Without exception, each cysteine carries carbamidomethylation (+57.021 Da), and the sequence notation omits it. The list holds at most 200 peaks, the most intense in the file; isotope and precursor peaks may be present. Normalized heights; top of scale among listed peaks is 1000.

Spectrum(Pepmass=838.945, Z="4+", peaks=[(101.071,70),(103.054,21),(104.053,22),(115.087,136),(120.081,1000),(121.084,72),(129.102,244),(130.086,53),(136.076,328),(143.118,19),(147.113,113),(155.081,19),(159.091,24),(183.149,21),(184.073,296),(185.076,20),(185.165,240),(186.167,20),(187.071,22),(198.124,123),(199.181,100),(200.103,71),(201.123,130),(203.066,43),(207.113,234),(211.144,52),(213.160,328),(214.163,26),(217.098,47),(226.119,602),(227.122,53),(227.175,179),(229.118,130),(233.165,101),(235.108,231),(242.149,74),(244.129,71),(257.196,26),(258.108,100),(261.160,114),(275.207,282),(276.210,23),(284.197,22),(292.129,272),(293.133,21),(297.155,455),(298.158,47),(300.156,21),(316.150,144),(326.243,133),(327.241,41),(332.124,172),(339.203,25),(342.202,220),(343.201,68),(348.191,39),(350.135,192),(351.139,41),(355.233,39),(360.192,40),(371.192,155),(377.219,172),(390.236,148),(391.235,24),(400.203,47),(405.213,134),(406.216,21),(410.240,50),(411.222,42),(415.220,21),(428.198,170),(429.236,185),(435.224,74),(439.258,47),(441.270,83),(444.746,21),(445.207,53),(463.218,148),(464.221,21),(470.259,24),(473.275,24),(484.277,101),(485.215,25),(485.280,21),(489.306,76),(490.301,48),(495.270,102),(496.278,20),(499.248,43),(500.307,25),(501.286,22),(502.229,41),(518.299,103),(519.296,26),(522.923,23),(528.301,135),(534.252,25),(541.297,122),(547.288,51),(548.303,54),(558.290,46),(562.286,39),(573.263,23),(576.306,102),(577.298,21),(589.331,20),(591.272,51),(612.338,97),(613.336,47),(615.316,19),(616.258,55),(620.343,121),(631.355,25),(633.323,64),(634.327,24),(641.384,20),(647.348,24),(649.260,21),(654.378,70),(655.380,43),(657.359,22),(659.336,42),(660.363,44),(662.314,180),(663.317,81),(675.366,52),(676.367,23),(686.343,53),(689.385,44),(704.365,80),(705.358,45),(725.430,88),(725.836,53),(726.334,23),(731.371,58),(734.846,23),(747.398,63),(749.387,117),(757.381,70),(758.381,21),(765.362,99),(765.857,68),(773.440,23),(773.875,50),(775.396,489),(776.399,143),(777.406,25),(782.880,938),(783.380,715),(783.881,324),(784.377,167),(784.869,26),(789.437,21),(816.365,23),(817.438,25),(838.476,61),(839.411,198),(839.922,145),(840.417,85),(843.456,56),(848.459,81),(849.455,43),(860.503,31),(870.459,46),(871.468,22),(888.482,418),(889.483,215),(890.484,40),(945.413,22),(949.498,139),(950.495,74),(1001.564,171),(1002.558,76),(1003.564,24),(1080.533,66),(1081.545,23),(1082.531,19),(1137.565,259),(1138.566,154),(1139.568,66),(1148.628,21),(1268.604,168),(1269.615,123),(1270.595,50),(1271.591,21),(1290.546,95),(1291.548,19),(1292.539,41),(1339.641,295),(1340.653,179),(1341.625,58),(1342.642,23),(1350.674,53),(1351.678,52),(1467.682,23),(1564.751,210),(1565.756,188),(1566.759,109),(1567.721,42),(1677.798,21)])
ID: YAGLIDAAIIFSDILVIPQAMGMTVEMVDKK - 0.99
Mods: none; Elemental formula: C152H250N34O44S3; Explained intensity: 77%; Bond coverage: 24 of 30; Protein match: Uroporphyrinogen decarboxylase (NCU02771, Q7SE23); Residues: 99-129; Neutral mass: 3351.751 Da; Order not fixed by the main ion series: Y1-A2, S12-I17
Assigned peaks: Imm-Q at 101.071, Imm-M at 104.053, Imm-F at 120.081, Imm-F M+1 at 121.084, y(1)-H2O at 129.102, y(1)-NH3 at 130.086, Imm-Y at 136.076, y(1) at 147.113, int IP-CO at 183.149, int LV-CO at 185.165, int LV-CO M+1 at 186.167, int DA at 187.071, int PQ-CO at 198.124, int LI-CO at 199.181, int QA at 200.103, int TV at 201.123, int SD at 203.066, a(2) at 207.113, int IP at 211.144, int LV at 213.160, int LV M+1 at 214.163, b(2)-H2O at 217.098, int PQ at 226.119, int PQ M+1 at 227.122, int LI at 227.175, int ID at 229.118, int IF-CO at 233.165, b(2) at 235.108, int AGL at 242.149, int DK at 244.129, y(2)-H2O at 257.196, int DAA at 258.108, int IF at 261.160, y(2) at 275.207, y(2) M+1 at 276.210, int GLI at 284.197, b(3) at 292.129, b(3) M+1 at 293.133, int PQA at 297.155, int PQA M+1 at 298.158, int IDA at 300.156, int SDI at 316.150, int ILV at 326.243, int FSD-H2O at 332.124, int IPQ at 339.203, int LID at 342.202, int IFS at 348.191, int FSD at 350.135, int FSD M+1 at 351.139, int AGLI at 355.233, int IDAA at 371.192, a(4) at 377.219, y(3) at 390.236, b(4) at 405.213, b(4) M+1 at 406.216, int IPQA at 410.240, int PQAM at 428.198, int SDIL at 429.236, int DILV at 441.270, int IFSD at 463.218, int IFSD M+1 at 464.221, int PQAMG at 485.215, y(4) at 489.306, a(5) at 490.301, b(5) at 518.299, b(6)-H2O at 615.316, int PQAMGM at 616.258, y(5) at 620.343, b(6) at 633.323, b(6) M+1 at 634.327, a(7) at 676.367, b(7)-H2O at 686.343, b(7) at 704.365, y(13)-NH3²⁺ at 725.836, y(13)-NH3²⁺ M+1 at 726.334, y(6)-H2O at 731.371, a(8) at 747.398, y(6) at 749.387, b(8)-H2O at 757.381, b(8)-H2O M+1 at 758.381, y(14)-H2O²⁺ at 773.875, b(8) at 775.396, b(8) M+1 at 776.399, b(8) M+2 at 777.406, y(14)²⁺ at 782.880, y(14)²⁺ M+1 at 783.380, y(14)²⁺ M+2 at 783.881, y(14)²⁺ M+3 at 784.377, y(7) at 848.459, y(7) M+1 at 849.455, b(9) at 888.482, b(9) M+1 at 889.483, b(9) M+2 at 890.484, y(8) at 949.498, y(8) M+1 at 950.495, b(10) at 1001.564, y(9) at 1080.533, y(9) M+1 at 1081.545, y(10) at 1137.565, y(10) M+1 at 1138.566, y(10) M+2 at 1139.568, b(11) at 1148.628, y(11) at 1268.604, y(11) M+1 at 1269.615, y(12) at 1339.641, y(12) M+1 at 1340.653, y(13) at 1467.682, y(14) at 1564.751, y(14) M+1 at 1565.756, y(14) M+2 at 1566.759

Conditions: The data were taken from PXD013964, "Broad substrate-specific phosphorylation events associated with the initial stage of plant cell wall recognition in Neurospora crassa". In terms of species, the sample is from Neurospora crassa. The sample was digested using trypsin. Measurements were performed with Q Exactive as the instrument.